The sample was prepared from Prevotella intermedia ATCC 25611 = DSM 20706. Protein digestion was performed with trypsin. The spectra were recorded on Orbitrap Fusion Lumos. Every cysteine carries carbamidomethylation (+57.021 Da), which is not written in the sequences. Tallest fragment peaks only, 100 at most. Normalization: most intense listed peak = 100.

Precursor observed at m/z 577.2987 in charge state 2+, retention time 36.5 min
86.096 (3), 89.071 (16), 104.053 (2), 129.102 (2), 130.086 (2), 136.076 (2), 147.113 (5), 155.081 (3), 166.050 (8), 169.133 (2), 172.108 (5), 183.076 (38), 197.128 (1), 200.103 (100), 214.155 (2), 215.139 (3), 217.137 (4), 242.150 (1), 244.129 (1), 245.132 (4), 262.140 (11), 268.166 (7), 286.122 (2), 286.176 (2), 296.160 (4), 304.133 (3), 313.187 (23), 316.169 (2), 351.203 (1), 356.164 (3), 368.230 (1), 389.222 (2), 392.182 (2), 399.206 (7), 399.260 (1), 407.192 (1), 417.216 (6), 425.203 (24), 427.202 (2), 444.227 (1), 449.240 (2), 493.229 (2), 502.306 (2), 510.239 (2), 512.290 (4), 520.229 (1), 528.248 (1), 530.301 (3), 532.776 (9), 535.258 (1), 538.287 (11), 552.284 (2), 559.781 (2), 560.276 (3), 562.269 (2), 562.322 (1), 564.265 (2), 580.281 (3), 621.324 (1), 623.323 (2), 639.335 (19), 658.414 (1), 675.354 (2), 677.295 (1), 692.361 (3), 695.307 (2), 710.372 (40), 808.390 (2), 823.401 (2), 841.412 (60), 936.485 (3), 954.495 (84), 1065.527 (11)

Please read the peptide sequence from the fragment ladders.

With a charge of 2+, the precursor at m/z 577.2987 amounts to 1152.583 Da as a neutral molecule.

y series, read from the C-terminus, beginning at water plus a proton (19.018):
y1 147.113: +128.095 = K
y2 262.140: +115.027 = D
y3 425.203: +163.063 = Y
y4 538.287: +113.084 = L/I
y5 639.335: +101.048 = T
y6 710.372: +71.037 = A
y7 841.412: +131.040 = M
y8 954.495: +113.083 = L/I
From the last y ion up to MH+: 199.10 = tentatively A + Q, order unknown

b series (read from the N-terminus; start 1.007, a proton):
b2 200.103: +199.096 = tentatively A + Q, order unknown
b3 313.187: +113.084 = L/I
b4 444.227: +131.040 = M

Putting the steps together: <199.096>LMATLYDK. This is not a full sequence. L = Leu or Ile.

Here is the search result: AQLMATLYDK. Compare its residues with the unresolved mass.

Gap 199.096 -> AQ (199.096)
Calculated mass 1152.585 Da; observed 1152.583 Da.

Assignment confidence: 0.99
Fragment assignments:
| m/z | ion |
|---|---|
| 200.10 | b2 |
| 954.50 | y8 |
| 841.41 | y7 |
| 710.37 | y6 |
| 183.08 | b2-NH3 |
| 425.20 | y3 |
| 313.19 | b3 |
| 639.34 | y5 |
| 1065.53 | y9-NH3 |
| 262.14 | y2 |
| 538.29 | y4 |
| 532.78 | y9-H2O²⁺ |
| 268.17 | int ATL-H2O |
| 417.22 | int LMAT |
| 172.11 | a2 |
| 147.11 | y1 |
| 296.16 | b3-NH3 |
| 217.14 | int LM-CO |
| 245.13 | int LM |
| 304.13 | int MAT |
| 936.49 | y8-H2O |
| 692.36 | y6-H2O |
| 86.10 | immonium L/I |
| 215.14 | int TL |
| 129.10 | y1-H2O |
| 493.23 | int TLYD |
| 286.12 | int MAT-H2O |
| 427.20 | b4-NH3 |
| 286.18 | int ATL |
| 316.17 | int LMA |
| 823.40 | y7-H2O |
| 449.24 | int ATLY |
| 392.18 | int LYD |
| 104.05 | immonium M |
| 214.16 | int QL-CO |
| 136.08 | immonium Y |
| 130.09 | y1-NH3 |
| 242.15 | int QL |
| 244.13 | y2-H2O |
| 407.19 | y3-H2O |
| 197.13 | int TL-H2O |
| 621.32 | y5-H2O |
| 444.23 | b4 |